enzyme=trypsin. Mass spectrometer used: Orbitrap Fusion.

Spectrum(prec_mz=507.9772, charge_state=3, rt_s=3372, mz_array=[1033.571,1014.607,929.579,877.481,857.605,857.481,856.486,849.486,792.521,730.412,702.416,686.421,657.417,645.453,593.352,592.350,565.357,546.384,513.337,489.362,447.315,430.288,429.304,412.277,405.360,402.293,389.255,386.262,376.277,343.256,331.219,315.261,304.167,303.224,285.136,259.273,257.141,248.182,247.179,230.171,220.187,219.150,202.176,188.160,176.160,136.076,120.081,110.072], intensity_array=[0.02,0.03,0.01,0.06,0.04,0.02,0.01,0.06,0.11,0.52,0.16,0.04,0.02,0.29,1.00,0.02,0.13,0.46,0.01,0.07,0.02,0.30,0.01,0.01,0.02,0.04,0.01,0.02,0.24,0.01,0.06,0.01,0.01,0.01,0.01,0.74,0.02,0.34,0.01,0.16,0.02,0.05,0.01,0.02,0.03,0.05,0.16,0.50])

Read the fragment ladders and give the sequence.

Neutral mass 1520.910 Da (precursor m/z 507.9772, 3+).

The y series is read from the C-terminus and starts from water plus a proton (19.018):
y1 376.277: +357.259 = K(+229.16)
y2 489.362: +113.085 = L/I
y3 546.384: +57.022 = G
y4 645.453: +99.069 = V
y5 792.521: +147.068 = F
y6 929.579: +137.058 = H
Final y -> MH+: 592.34 = a gap that this step does not resolve

For the b series, read from the N-terminus and start from a proton (1.007):
b1 331.219: +330.212 = T with the terminal +229.16
b2 430.288: +99.069 = V
b3 593.352: +163.064 = Y
b4 730.412: +137.060 = H
b5 877.481: +147.069 = F
b(n) 1033.571: +156.090 = a gap that could be R, or G + V
Remaining mass between the last b ion and MH+ - H2O: 470.34 = a gap that could be K(+229.16) + L/I

The sequence assigned to this spectrum is [TMT6plex]-TVYHFVGIK[TMT6plex], and its computed mass is 1520.912 Da. These steps cannot tell L from I.

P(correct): 99%
Matched peaks: y1 = 376.277 | y2 = 489.362 | y3 = 546.384 | y4 = 645.453 | y5 = 792.521 | y6 = 929.579 | b1 = 331.219 | b2 = 430.288 | b3 = 593.352 | b4 = 730.412 | b5 = 877.481 | b7 = 1033.571 | b2-H2O = 412.277 | a1 = 303.224 | a2 = 402.293 | a3 = 565.357 | a4 = 702.416 | a5 = 849.486 | internal HF-CO = 257.141 | internal HF = 285.136 | internal FVG = 304.167 | immonium H = 110.072 | immonium F = 120.081 | immonium Y = 136.076 | tag ion = 230.171